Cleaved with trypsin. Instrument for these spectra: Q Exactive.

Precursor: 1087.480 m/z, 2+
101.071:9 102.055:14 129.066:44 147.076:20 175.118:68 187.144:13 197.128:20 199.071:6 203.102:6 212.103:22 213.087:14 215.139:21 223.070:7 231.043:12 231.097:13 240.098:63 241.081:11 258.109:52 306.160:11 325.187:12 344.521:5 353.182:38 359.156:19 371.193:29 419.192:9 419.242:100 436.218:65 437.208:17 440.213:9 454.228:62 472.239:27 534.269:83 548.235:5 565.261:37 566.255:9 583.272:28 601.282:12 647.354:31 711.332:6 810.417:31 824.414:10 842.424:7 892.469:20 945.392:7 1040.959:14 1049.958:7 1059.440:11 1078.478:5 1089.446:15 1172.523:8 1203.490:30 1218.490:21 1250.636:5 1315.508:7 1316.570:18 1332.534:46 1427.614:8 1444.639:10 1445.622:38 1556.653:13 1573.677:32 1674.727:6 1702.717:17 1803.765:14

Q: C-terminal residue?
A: Arginine, R.

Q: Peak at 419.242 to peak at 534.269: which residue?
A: Spacing 115.027 -> aspartate (D), residue mass 115.027.

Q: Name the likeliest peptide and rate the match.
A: EQLTEQLNC(gsh)YLDLMR [90%]

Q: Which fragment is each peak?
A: 419.242 -> y3, 534.269 -> y4, 175.118 -> y1, 240.098 -> b2-18, 454.228 -> b4-18, 258.109 -> b2, 1332.534 -> y8, 353.182 -> b3-18, 1445.622 -> y9, 1573.677 -> y10, 647.354 -> y5, 810.417 -> y6, 371.193 -> b3, 583.272 -> b5-18, 472.239 -> b4, 1218.490 -> y7, 215.139 -> LT internal, 197.128 -> LT-18 internal, 359.156 -> TEQ internal, 1702.717 -> y11, 1803.765 -> y12, 213.087 -> TE-18 internal, 102.055 -> a1, 231.097 -> TE internal, 187.144 -> LT-28 internal, 1556.653 -> y10-17, 601.282 -> b5, 241.081 -> b2-17, 306.160 -> y2, 824.414 -> b7-18, 101.071 -> immonium Q, 1427.614 -> y9-18, 1315.508 -> y8-17, 842.424 -> b7, 711.332 -> b6-18, 203.102 -> TE-28 internal, 1078.478 -> precursor-18^2